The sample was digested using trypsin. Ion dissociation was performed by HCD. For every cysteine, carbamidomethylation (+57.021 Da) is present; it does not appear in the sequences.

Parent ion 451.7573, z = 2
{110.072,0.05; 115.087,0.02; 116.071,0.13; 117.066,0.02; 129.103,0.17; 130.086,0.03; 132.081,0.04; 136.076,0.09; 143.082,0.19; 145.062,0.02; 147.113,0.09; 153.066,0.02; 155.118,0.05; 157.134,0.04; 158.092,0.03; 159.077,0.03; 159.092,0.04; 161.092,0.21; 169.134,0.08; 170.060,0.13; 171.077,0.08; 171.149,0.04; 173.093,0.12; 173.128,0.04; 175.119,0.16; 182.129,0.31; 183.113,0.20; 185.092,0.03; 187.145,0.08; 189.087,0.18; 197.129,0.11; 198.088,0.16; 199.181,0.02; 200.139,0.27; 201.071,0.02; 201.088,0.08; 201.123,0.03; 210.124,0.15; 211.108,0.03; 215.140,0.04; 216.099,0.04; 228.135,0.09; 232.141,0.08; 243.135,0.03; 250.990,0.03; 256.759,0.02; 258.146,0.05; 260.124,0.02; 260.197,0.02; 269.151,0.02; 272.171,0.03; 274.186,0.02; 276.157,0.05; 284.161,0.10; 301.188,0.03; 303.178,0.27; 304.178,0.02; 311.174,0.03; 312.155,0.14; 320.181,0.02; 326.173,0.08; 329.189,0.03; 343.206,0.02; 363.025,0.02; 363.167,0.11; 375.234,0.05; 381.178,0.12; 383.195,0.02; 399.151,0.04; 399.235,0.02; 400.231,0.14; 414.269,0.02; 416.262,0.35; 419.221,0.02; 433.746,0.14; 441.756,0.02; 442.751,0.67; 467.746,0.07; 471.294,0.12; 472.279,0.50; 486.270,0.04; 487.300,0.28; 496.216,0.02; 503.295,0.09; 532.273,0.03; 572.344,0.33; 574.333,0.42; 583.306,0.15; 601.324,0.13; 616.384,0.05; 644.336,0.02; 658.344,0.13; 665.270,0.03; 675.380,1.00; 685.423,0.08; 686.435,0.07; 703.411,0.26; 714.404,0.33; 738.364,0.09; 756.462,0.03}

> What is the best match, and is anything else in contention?
QVTSALAGR
Estimated probability: 99%
Alternatives: none close

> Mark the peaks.
175.119 y1
232.141 y2
303.178 y3
416.262 y4
487.300 y5
574.333 y6
675.380 y7
228.135 b2
158.092 y1-NH3
399.235 y4-NH3
329.189 y7-H2O(2+)
210.124 b2-H2O
211.108 b2-NH3
311.174 b3-H2O
312.155 b3-NH3
583.306 b6-NH3
200.139 a2
301.188 a3
442.751 precursor-H2O(2+)
260.124 int(TSA)

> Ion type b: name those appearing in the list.
b2.

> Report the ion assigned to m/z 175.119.
The signal at m/z 175.119 corresponds to y1, namely the last residue (R), charge 1+.

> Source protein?
Probable inactive tRNA-specific adenosine deaminase-like protein 3 (ADAT3, Q96EY9), residues 155 to 163.

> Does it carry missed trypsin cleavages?
Zero.